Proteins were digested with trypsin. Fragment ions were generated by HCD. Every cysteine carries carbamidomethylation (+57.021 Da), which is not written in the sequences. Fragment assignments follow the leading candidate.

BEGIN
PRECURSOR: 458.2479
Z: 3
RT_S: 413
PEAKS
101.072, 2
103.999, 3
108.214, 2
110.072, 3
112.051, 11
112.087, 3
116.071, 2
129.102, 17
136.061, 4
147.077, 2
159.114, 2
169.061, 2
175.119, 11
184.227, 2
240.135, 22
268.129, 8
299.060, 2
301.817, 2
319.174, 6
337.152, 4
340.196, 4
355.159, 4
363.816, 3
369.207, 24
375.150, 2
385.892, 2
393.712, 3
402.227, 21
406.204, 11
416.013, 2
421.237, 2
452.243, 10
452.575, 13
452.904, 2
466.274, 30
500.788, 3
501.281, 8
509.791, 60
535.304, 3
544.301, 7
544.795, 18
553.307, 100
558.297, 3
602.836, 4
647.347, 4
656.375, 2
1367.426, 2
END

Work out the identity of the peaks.
ion	m/z
y1	175.119
y3	319.174
y4	406.204
y6	647.347
y7 2+	402.227
y8 2+	466.274
y9 2+	509.791
y10 2+	553.307
y10 3+	369.207
y11 2+	602.836
y12 3+	421.237
b2	169.061
b3	268.129
b4	355.159
y7-NH3 2+	393.712
y9-H2O 2+	500.788
y9-NH3 2+	501.281
y10-H2O 2+	544.301
y10-NH3 2+	544.795
b4-H2O	337.152
a3	240.135
prec-H2O 3+	452.243
prec-NH3 3+	452.575
imm(Q)	101.072
imm(R-NH3)	112.087

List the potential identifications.
[Gln->pyro-Glu]-QGVSSKRLQSSGR, 99%